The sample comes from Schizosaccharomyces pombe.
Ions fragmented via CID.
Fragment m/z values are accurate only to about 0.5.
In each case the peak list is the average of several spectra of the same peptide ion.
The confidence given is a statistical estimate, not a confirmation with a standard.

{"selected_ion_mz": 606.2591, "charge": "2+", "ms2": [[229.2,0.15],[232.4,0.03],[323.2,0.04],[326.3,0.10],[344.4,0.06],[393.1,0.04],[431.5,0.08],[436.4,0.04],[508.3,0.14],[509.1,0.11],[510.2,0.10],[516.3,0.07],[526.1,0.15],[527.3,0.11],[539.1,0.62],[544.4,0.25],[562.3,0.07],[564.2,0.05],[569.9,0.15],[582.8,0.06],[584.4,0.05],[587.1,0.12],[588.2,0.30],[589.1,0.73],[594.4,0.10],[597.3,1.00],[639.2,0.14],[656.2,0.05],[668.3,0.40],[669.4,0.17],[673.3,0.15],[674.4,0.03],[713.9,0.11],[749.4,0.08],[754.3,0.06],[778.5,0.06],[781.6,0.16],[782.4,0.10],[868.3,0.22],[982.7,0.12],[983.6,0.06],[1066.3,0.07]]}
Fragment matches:
232.4,y2 +GR
539.1,y4 +FC[+57.0215]
668.3,y5 +E
781.6,y6 +L
868.3,y7 +S
982.7,y8 +N
544.4,b5
673.3,b6 +E
526.1,b5-H2O
656.2,b6-NH3
516.3,a5
597.3,precursor-H2O^2
669.4,y5+i
674.4,b6+i
983.6,y8+i
Peptide call: DNNSLEFC[+57.0215]GR
Posterior probability: 0.99
Explained intensity: 52%
Bonds covered: 6 of 9
Organism: Schizosaccharomyces pombe
Order not shown by the fragments: D1-N2, F7-C8, G9-R10